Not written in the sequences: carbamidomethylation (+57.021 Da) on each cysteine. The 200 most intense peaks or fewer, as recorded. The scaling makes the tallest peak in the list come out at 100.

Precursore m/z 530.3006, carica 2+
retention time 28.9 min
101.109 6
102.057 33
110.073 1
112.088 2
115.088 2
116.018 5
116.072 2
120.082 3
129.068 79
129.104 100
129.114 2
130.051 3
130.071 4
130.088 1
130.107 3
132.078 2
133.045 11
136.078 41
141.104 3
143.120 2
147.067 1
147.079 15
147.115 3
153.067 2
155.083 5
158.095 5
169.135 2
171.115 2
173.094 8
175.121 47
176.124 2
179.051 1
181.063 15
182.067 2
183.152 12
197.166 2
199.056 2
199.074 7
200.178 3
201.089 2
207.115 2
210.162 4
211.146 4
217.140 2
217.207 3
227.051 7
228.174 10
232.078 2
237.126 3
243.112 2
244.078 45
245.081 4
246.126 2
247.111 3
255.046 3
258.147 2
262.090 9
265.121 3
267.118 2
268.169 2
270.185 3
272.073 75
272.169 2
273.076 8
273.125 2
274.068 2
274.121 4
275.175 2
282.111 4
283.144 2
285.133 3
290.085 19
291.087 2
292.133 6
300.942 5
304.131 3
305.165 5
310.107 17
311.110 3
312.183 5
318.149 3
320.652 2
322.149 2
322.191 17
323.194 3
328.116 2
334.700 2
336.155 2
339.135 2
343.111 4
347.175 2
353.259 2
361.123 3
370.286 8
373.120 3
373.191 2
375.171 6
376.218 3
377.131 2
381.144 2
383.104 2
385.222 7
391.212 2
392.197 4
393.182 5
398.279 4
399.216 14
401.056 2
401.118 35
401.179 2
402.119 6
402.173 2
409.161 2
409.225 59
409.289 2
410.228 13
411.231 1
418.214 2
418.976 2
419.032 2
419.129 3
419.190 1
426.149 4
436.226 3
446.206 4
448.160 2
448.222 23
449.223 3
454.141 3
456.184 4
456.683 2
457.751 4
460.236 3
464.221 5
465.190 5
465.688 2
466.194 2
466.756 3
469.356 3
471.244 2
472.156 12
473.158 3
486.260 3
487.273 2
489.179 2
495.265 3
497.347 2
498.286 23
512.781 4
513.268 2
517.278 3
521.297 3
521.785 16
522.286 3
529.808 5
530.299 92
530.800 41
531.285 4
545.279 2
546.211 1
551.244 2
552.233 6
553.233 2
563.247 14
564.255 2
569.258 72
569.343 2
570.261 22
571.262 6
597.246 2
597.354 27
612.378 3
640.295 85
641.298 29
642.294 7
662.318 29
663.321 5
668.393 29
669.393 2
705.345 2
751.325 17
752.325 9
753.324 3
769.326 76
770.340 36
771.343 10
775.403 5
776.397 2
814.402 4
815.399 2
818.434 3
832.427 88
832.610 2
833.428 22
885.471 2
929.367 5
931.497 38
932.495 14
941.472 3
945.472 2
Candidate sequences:
1. KVGIVDASDR [near certain]
PTMs: none
Calculated mass: 1058.5720 Da
Cleavages seen: 7 of 9
Source protein: UDP-N-acetylglucosamine--N-acetylmuramyl-(pentapeptide) pyrophosphoryl-undecaprenol N-acetylglucosamine transferase (murG, A0A5F0MDH7)
Position in protein: 347-356
Precursor neutral mass: 1058.587 Da
Explained peaks: 175.121 -> y1 | 448.222 -> y4 | 563.247 -> y5 | 662.318 -> y6 | 775.403 -> y7 | 832.427 -> y8 | 931.497 -> y9 | 228.174 -> b2 | 398.279 -> b4 | 497.347 -> b5 | 612.378 -> b6 | 885.471 -> b9 | 158.095 -> y1-NH3 | 273.125 -> y2-NH3 | 210.162 -> b2-H2O | 211.146 -> b2-NH3 | 268.169 -> b3-NH3 | 101.109 -> a1 | 200.178 -> a2 | 370.286 -> a4 | 469.356 -> a5 | 521.297 -> precursor-H2O++ | 521.785 -> precursor-NH3++ | 530.299 -> precursor++ | 270.185 -> internal VGI | 112.088 -> imm R-NH3 | 129.114 -> imm R | 176.124 -> y1 isotope | 449.223 -> y4 isotope | 522.286 -> precursor-NH3++ isotope | 530.800 -> precursor++ isotope | 564.255 -> y5 isotope | 663.321 -> y6 isotope | 833.428 -> y8 isotope | 932.495 -> y9 isotope
Apparently also in the isolation window: AGYTAVVSHR (2+, m/z 530.79): 129.068 -> b2 | 292.133 -> b3 | 312.183 -> y2 | 393.182 -> b4 | 399.216 -> y3 | 464.221 -> b5 | 498.286 -> y4 | 597.354 -> y5 | 668.393 -> y6

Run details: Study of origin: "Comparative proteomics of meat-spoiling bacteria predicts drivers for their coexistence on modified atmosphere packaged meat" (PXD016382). Recorded for this sample: material: bacterial cells; medium: meat simulation medium; time: exponential growth phase. The peptides result from digestion with trypsin. Acquisition details: instrument Q Exactive HF-X, fragmentation HCD.